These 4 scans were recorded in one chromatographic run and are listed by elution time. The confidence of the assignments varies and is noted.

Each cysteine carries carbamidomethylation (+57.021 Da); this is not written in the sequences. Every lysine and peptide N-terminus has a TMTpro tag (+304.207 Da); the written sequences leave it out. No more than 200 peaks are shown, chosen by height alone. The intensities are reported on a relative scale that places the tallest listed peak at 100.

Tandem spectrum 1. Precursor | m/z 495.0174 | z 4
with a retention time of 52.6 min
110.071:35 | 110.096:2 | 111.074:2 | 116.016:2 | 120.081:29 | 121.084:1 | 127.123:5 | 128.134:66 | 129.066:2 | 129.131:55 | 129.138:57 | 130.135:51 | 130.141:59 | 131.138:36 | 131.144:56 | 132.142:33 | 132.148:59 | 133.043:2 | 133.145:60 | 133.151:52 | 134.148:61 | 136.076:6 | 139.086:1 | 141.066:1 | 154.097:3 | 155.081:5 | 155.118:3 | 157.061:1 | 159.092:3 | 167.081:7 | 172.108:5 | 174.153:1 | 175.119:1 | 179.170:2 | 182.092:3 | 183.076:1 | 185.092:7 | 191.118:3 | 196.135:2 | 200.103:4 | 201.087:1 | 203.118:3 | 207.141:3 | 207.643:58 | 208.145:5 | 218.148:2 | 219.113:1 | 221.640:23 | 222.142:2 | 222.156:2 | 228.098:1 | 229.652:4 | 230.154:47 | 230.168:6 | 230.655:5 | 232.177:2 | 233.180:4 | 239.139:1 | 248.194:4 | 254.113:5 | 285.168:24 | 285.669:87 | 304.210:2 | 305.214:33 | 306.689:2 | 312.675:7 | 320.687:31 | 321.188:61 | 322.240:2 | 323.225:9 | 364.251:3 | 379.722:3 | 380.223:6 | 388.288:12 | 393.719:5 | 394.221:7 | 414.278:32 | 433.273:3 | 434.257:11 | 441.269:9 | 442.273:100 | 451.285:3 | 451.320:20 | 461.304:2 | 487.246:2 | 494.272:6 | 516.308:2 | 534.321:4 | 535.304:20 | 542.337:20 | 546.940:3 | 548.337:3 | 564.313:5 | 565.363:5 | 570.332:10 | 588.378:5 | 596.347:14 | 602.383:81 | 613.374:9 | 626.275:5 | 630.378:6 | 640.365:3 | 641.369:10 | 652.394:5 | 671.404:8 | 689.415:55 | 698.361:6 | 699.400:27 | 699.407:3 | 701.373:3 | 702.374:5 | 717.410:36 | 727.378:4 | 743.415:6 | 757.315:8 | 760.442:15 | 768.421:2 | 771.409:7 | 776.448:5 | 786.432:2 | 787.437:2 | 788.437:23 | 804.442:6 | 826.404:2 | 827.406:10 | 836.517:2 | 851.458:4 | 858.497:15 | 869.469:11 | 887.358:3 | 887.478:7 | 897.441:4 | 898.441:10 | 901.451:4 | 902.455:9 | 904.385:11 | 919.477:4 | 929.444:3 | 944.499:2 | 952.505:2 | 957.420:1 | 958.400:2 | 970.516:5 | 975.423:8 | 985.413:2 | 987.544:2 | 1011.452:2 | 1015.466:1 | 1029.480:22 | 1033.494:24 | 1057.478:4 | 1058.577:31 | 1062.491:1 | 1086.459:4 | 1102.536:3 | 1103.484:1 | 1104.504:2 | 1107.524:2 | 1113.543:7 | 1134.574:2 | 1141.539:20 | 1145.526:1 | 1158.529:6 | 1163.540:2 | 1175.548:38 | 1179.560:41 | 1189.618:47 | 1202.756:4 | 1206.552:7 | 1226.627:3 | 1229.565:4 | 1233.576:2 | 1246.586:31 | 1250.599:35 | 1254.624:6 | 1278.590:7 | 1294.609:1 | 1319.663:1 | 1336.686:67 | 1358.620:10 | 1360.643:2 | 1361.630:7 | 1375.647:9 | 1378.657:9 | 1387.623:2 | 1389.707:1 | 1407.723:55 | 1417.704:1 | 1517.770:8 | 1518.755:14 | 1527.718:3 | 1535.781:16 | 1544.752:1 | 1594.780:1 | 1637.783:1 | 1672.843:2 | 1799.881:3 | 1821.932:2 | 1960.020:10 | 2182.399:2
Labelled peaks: 451.32 -> y1 +K | 565.36 -> y2 +N | 652.39 -> y3 +S | 836.52 -> y5 +LA | 987.54 -> y6 +E[Cation:Na] | 1058.58 -> y7 +A | 1189.62 -> y8 +M | 1336.69 -> y9 +F | 1407.72 -> y10 +A | 1535.78 -> y11 +Q | 442.27 -> b1 +H | 221.64 -> b1^2 | 570.33 -> b2 +Q | 285.67 -> b2^2 | 641.37 -> b3 +A | 321.19 -> b3^2 | 788.44 -> b4 +F | 919.48 -> b5 +M | 1141.54 -> b7 +AE[Cation:Na] | 1254.62 -> b8 +L | 548.34 -> y2-NH3 | 970.52 -> y6-NH3 | 1319.66 -> y9-NH3 | 1389.71 -> y10-H2O | 1517.77 -> y11-H2O | 1518.76 -> y11-NH3 | 312.68 -> b3-NH3^2 | 771.41 -> b4-NH3 | 902.46 -> b5-NH3 | 487.25 -> b6-NH3^2 | 414.28 -> a1 | 542.34 -> a2 | 613.37 -> a3 | 760.44 -> a4 | 1113.54 -> a7 | 1226.63 -> a8 | 172.11 -> internal QA-CO | 191.12 -> internal AF-CO | 200.10 -> internal QA | 219.11 -> internal AF | 110.07 -> immonium H | 120.08 -> immonium F | 305.21 -> tag ion | 127.12 -> reporter ion | 128.13 -> reporter ion | 129.13 -> reporter ion | 129.14 -> reporter ion | 130.14 -> reporter ion | 130.14 -> reporter ion | 131.14 -> reporter ion | 131.14 -> reporter ion | 132.14 -> reporter ion | 132.15 -> reporter ion | 133.15 -> reporter ion | 133.15 -> reporter ion | 134.15 -> reporter ion | 111.07 -> immonium H M+1 | 121.08 -> immonium F M+1 | 222.14 -> b1^2 M+1
First choice: HQAFMAELASNK plus a sodium ion in place of a proton (+21.982 Da), site not determined 0.90
Precursor neutral mass: 1976.040 Da

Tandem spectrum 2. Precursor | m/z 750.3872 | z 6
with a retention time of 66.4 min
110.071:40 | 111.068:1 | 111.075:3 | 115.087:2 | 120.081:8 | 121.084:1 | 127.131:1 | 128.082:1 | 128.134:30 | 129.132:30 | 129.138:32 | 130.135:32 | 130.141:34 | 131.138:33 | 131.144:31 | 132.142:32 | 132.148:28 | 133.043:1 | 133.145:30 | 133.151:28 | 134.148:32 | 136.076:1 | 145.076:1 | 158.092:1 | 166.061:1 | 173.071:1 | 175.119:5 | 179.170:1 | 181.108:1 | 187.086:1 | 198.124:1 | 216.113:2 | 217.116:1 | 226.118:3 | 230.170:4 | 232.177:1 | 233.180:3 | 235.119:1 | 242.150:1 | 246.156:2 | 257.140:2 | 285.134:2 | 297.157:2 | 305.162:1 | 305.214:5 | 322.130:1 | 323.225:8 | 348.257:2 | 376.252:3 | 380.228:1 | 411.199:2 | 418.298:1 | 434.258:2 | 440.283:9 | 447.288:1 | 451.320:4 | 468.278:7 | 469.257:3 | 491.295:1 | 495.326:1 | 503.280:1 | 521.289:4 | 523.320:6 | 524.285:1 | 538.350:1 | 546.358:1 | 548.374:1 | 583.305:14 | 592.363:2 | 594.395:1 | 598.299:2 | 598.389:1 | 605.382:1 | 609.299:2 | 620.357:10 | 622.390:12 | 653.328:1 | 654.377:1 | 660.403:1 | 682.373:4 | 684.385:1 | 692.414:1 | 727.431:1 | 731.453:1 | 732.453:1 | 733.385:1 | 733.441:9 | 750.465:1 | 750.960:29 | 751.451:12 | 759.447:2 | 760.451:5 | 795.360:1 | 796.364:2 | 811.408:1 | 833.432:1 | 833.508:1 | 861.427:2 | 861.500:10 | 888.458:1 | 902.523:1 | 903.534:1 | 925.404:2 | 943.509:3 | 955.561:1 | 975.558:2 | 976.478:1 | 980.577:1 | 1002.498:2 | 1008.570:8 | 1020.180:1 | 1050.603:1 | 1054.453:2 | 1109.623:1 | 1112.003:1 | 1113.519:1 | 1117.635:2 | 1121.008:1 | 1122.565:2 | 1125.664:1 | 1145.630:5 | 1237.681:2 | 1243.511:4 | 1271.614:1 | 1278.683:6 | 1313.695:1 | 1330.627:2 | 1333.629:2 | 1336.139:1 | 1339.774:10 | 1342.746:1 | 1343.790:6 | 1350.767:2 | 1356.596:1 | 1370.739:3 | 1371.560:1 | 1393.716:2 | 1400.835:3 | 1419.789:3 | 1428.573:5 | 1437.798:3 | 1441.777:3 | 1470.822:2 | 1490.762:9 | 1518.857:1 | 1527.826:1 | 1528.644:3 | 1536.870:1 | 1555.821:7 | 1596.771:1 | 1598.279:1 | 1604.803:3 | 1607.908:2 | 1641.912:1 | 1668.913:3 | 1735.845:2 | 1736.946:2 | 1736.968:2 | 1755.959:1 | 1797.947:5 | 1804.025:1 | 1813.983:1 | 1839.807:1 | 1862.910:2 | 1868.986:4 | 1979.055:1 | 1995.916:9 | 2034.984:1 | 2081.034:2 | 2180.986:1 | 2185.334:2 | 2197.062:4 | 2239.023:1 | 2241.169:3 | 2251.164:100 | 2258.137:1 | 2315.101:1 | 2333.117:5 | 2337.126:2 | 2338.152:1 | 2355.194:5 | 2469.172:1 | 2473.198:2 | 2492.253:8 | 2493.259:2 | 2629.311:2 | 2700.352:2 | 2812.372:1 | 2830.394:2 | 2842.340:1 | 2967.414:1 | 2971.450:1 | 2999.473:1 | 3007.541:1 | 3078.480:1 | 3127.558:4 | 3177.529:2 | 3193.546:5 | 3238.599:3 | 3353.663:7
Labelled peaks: nothing assigned
First choice: unidentified
Precursor neutral mass: 4496.280 Da

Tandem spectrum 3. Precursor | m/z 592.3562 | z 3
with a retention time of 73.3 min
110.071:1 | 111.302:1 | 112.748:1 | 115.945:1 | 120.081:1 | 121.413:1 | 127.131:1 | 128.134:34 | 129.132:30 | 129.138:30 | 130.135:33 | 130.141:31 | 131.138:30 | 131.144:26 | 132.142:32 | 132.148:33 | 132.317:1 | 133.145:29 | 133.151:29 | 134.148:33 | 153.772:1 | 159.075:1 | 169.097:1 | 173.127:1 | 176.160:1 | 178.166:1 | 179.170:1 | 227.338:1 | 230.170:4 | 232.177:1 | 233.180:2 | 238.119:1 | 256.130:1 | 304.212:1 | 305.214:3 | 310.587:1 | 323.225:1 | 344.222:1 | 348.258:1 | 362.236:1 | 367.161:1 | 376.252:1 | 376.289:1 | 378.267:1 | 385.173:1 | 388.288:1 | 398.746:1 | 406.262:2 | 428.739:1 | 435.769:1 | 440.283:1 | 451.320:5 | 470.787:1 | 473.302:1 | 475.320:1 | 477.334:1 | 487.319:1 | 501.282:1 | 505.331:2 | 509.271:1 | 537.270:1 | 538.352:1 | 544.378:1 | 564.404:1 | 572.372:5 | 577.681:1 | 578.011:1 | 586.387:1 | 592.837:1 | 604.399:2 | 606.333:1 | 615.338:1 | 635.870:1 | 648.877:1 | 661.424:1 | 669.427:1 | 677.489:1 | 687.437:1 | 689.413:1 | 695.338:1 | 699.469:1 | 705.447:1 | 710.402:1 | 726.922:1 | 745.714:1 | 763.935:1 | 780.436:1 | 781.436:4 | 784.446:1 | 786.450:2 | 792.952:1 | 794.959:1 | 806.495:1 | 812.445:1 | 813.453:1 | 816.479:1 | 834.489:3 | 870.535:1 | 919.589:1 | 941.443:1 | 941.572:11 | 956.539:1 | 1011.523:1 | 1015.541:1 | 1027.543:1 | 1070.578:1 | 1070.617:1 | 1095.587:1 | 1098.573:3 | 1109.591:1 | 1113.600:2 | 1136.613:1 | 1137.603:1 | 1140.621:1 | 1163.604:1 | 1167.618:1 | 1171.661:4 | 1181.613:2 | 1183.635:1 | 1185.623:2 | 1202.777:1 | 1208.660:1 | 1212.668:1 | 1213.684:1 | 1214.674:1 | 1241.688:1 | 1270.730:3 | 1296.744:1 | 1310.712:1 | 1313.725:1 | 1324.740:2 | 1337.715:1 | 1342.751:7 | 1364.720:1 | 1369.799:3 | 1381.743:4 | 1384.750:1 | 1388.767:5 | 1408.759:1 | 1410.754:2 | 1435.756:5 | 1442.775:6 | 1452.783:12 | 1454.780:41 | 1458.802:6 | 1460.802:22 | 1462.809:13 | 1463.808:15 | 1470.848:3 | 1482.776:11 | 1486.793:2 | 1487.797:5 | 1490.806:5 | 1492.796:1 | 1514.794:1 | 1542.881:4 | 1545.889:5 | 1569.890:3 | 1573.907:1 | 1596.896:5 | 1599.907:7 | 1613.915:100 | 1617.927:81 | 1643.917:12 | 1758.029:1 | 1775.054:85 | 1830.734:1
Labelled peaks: nothing assigned
First choice: unknown
Precursor neutral mass: 1774.047 Da

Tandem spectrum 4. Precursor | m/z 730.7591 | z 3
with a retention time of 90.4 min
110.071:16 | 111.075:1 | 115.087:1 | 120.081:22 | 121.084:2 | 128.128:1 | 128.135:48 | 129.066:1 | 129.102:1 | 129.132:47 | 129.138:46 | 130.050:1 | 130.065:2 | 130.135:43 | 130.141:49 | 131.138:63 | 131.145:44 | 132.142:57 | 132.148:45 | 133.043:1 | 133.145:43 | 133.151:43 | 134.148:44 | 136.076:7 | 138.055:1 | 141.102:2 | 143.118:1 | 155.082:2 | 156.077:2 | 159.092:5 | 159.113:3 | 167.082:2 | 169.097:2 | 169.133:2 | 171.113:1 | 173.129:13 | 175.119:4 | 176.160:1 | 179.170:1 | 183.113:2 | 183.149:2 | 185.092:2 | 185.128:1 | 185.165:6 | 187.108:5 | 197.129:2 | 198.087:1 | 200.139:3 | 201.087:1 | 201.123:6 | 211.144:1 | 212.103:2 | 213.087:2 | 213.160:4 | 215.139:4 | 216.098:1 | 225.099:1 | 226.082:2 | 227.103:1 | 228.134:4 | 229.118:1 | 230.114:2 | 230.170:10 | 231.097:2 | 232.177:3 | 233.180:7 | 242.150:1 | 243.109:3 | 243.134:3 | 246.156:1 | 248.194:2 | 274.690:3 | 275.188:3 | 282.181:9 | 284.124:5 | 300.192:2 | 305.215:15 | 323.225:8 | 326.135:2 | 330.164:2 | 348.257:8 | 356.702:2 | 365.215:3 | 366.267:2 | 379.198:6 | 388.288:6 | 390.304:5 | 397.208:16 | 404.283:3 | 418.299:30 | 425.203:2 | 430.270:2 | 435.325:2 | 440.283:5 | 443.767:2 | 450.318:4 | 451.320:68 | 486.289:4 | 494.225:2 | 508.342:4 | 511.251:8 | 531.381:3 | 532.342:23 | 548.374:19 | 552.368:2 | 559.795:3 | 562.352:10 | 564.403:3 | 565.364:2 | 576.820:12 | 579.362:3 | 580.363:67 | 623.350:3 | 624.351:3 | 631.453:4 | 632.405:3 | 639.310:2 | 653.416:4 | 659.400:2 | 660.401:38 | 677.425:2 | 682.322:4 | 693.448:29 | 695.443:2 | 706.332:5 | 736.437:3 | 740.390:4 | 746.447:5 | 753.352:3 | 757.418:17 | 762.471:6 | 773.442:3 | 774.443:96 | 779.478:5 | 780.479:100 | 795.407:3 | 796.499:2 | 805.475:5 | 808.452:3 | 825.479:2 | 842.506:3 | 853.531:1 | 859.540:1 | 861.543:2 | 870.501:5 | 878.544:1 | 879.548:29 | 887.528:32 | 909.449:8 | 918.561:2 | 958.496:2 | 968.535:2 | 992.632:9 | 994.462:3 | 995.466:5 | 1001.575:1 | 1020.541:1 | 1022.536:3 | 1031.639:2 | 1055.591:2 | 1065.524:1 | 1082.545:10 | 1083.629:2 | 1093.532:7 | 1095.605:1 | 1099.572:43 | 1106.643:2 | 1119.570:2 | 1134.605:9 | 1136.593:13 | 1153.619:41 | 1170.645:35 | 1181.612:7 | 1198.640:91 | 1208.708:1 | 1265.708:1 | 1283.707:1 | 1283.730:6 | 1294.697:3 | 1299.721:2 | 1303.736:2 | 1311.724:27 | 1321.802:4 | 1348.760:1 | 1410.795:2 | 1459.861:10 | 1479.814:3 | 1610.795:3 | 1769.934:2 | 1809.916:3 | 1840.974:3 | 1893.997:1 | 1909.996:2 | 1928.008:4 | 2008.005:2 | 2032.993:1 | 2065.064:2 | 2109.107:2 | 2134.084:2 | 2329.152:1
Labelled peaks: 451.32 -> y1 +K | 580.36 -> y2 +E | 693.45 -> y3 +L | 780.48 -> y4 +S | 879.55 -> y5 +V | 992.63 -> y6 +L | 1303.74 -> y9 +N[Ammonia-loss]DV | 418.30 -> b1 +L | 532.34 -> b2 +N | 660.40 -> b3 +Q | 774.44 -> b4 +N | 887.53 -> b5 +L | 1099.57 -> b7 +N[Ammonia-loss]D | 1198.64 -> b8 +V | 1311.72 -> b9 +L | 1410.80 -> b10 +V | 562.35 -> y2-H2O | 762.47 -> y4-H2O | 861.54 -> y5-H2O | 757.42 -> b4-NH3 | 870.50 -> b5-NH3 | 1082.55 -> b7-NH3 | 1181.61 -> b8-NH3 | 1294.70 -> b9-NH3 | 1479.81 -> b11-H2O | 390.30 -> a1 | 632.41 -> a3 | 746.45 -> a4 | 1170.65 -> a8 | 1283.73 -> a9 | 159.11 -> internal VS-CO | 169.10 -> internal VS-H2O | 173.13 -> internal SL-CO | 183.11 -> internal SL-H2O | 185.17 -> internal VL-CO | 187.11 -> internal VS | 200.14 -> internal NL-CO | 201.12 -> internal SL | 213.16 -> internal VL | 215.14 -> internal LE-CO | 228.13 -> internal NL | 243.11 -> internal NQ | 243.13 -> internal LE | 282.18 -> internal LVS-H2O | 300.19 -> internal LVS | 326.14 -> internal LN[Ammonia-loss]D | 330.16 -> internal SLE | 425.20 -> internal LN[Ammonia-loss]DV | 305.22 -> tag ion | 128.13 -> reporter ion | 128.14 -> reporter ion | 129.13 -> reporter ion | 129.14 -> reporter ion | 130.14 -> reporter ion | 130.14 -> reporter ion | 131.14 -> reporter ion | 131.15 -> reporter ion | 132.14 -> reporter ion | 132.15 -> reporter ion | 133.15 -> reporter ion | 133.15 -> reporter ion | 134.15 -> reporter ion
First choice: LNQNLN[Ammonia-loss]DVLVSLEK 0.70
Precursor neutral mass: 2189.255 Da

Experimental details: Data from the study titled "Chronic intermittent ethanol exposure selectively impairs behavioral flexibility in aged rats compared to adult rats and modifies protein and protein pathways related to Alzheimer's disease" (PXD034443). The sample derives from Rattus norvegicus. Recorded for this sample: material: hippocampus; time: aged (70 weeks old at start); tmt mix: ethanol gavage and water gavage rats; fraction: 8. The protease here was trypsin. The instrument used was Q Exactive HF.